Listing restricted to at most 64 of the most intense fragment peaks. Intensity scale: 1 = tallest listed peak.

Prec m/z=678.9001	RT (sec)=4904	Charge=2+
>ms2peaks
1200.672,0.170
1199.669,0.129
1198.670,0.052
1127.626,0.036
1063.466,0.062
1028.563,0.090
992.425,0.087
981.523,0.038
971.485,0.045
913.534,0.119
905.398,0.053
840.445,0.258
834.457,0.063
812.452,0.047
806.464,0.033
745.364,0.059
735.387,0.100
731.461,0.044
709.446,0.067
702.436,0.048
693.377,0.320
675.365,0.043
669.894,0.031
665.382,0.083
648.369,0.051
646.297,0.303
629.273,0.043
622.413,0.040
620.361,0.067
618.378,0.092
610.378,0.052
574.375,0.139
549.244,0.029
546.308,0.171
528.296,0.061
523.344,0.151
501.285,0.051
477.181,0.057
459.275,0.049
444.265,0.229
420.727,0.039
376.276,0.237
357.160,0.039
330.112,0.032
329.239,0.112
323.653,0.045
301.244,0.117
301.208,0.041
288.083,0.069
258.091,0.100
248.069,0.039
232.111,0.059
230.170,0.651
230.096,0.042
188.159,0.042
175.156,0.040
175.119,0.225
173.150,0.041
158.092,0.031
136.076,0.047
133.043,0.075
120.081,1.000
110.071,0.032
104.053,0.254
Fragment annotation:
120.08	immonium F
230.17	cleaved tag
301.24	a1
329.24	b1
376.28	y1
444.27	b2
501.29	b3
523.34	y2
622.41	y3
669.89	precursor-H2O 2+
709.45	y4
735.39	b5
806.46	a6
834.46	b6
913.53	y6
981.52	b7
1028.56	y7
Call: (+229.16)-VN(+0.98)GFSVFK(+229.16)
Certainty: confident, 99%
Modifications: a TMT 6/10/11-plex tag on the N-terminus, deamidation on N2 and a TMT 6/10/11-plex tag on K8
Intensity explained: 44%
Protein match: Complement component 4 binding protein alpha (LOC100855476, A0A8C0YYV5)
Observed mass: 1355.786 Da
Stretches of unproven order: none

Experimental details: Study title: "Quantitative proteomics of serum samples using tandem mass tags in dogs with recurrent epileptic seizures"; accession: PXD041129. The sample material stems from Canis lupus. Experimental condition: material: serum. The enzyme used for digestion was trypsin. MS instrument: Q Exactive.